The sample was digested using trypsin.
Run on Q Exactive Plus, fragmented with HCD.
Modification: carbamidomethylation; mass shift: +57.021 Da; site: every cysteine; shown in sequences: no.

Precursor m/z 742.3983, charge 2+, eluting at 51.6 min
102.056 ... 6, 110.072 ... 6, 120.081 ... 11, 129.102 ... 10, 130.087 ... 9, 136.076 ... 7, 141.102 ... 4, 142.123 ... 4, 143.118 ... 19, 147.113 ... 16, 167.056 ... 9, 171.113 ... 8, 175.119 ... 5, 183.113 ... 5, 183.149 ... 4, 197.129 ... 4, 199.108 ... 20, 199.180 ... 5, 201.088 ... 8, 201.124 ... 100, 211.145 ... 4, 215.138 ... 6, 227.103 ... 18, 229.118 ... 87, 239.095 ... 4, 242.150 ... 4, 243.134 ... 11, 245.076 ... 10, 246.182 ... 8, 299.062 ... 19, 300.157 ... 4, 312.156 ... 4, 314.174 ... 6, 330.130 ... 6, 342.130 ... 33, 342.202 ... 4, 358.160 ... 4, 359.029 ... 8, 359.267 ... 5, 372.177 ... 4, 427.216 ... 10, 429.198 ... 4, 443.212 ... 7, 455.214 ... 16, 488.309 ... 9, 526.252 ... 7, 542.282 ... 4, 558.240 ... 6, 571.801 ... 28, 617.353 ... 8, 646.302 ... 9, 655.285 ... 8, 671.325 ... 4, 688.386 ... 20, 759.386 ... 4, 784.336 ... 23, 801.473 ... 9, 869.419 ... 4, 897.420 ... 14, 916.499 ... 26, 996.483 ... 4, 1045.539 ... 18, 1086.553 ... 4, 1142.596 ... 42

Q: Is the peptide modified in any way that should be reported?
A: No, none to report.

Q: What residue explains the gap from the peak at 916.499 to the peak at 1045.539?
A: The spacing comes out at 129.040. That corresponds to glutamate (E), residue mass 129.043.

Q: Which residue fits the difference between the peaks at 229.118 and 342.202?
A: Subtraction gives 113.084, which matches the residue mass of leucine or isoleucine (L/I) (113.084).

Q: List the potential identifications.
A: DLLPEDIAEELVK 0.99

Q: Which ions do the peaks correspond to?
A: 102.06 (Imm-E); 129.10 (y1-H2O); 130.09 (y1-NH3); 147.11 (y1); 183.15 (internal LP-CO); 199.11 (internal PE-CO); 201.09 (internal AE); 201.12 (a2); 211.15 (internal LP); 215.14 (internal EL-CO); 227.10 (internal PE); 229.12 (b2); 243.13 (internal EL); 245.08 (internal ED); 246.18 (y2); 300.16 (internal DIA); 314.17 (internal IAE); 330.13 (internal AEE); 342.13 (internal PED); 342.20 (b3); 358.16 (internal EDI); 359.27 (y3); 372.18 (internal EEL); 429.20 (internal EDIA); 443.21 (internal IAEE); 455.21 (internal LPED); 488.31 (y4); 526.25 (internal PEDIA); 571.80 (y10^2); 617.35 (y5); 688.39 (y6); 801.47 (y7); 916.50 (y8); 996.48 (b9); 1045.54 (y9); 1142.60 (y10)

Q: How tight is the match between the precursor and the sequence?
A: Expected m/z 742.3981; deviation +0.2 ppm.

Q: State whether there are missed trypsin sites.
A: No missed sites.

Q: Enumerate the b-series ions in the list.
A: b2, b3 and b9.